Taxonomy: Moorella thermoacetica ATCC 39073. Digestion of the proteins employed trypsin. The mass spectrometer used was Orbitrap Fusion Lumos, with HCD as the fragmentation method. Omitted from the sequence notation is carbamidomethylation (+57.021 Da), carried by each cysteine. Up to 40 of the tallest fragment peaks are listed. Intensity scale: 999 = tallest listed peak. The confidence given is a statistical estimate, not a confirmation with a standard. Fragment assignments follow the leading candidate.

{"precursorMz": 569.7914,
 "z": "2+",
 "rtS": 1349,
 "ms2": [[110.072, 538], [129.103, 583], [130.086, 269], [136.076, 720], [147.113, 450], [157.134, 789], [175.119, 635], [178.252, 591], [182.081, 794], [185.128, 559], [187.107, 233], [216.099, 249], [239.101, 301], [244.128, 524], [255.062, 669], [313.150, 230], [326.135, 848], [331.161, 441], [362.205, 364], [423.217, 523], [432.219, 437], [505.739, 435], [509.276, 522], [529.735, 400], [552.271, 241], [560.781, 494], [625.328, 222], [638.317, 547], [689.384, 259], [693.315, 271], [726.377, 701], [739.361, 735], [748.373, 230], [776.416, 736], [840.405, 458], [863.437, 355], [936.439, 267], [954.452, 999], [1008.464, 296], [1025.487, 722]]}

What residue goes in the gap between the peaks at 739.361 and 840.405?
The separation is 101.044, consistent with threonine (T) at residue mass 101.048.

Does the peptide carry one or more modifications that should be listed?
Nope.

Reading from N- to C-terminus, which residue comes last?
Lysine, written K.

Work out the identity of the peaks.
147.113 y1 | 362.205 y3 | 509.276 y4 | 638.317 y5 | 739.361 y6 | 840.405 y7 | 954.452 y8 | 1025.487 y9 | 185.128 b2 | 129.103 y1-H2O | 130.086 y1-NH3 | 936.439 y8-H2O | 1008.464 y9-NH3 | 157.134 a2 | 560.781 prec-H2O++

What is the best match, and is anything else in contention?
IANTTEFNTK
Estimated confidence: firm
Not ruled out: none

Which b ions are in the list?
b2.

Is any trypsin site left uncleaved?
Missed cleavages: none.